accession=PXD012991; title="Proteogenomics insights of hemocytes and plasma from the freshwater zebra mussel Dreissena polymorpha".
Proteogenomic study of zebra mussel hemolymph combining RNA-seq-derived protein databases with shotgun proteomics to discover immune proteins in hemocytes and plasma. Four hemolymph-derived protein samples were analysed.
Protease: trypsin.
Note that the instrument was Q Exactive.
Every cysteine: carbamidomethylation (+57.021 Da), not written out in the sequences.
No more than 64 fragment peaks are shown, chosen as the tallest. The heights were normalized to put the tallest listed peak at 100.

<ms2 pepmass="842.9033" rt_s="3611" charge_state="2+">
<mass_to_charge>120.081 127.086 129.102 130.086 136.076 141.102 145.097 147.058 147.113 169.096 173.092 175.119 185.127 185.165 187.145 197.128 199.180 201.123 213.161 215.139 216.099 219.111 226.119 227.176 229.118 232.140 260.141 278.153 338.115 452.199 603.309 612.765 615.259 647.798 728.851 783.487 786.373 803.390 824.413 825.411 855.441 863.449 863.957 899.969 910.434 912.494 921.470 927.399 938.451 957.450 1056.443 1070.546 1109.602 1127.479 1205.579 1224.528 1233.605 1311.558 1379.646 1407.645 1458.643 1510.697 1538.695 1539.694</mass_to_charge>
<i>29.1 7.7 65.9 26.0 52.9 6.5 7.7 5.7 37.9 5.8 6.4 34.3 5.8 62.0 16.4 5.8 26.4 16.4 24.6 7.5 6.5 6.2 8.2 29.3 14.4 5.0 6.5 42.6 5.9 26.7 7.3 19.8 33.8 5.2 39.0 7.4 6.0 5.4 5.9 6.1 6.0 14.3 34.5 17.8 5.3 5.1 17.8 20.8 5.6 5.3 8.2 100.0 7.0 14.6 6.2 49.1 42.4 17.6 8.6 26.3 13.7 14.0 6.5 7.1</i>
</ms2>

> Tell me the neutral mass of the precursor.
1683.792 Da, found by subtracting 1.00728 from the m/z and multiplying the difference by 2.

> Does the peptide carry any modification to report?
Nope.

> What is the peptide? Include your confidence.
- IIFSPAEGCESYVGR, probability 99%

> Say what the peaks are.
136.076 [imm Y], 1224.528 [y11+], 175.119 [y1+], 227.176 [b2+], 120.081 [imm F], 199.180 [a2+], 927.399 [y8+], 612.765 [y11++], 1311.558 [y12+], 1127.479 [y10+], 1510.697 [b14+], 1458.643 [y13+], 1056.443 [y9+], 786.373 [y14++], 957.450 [b9-H2O+], 232.140 [y2+]